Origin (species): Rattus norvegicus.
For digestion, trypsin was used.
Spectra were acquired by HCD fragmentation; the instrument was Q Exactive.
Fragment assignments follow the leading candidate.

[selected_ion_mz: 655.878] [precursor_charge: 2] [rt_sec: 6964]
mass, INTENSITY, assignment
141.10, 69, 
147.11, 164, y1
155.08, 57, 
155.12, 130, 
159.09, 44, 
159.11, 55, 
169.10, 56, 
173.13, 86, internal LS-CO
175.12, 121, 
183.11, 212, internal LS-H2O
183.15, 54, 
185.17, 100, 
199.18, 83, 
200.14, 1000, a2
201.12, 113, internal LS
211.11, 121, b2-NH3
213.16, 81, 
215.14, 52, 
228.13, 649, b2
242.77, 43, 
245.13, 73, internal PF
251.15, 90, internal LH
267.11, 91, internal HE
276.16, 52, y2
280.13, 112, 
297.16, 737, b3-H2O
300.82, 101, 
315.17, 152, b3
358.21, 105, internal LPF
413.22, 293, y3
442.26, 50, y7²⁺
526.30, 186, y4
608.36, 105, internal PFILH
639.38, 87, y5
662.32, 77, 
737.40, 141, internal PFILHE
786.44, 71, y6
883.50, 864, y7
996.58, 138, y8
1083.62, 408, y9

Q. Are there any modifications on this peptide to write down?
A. No modifications to list.

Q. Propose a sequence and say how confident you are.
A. NLSLPFILHEK (99%)

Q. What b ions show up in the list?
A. b2 and b3.

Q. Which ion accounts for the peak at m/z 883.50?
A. Assignment for m/z 883.50: y7, i.e. the last 7 residues (PFILHEK), charge 1+.

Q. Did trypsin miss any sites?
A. No, none.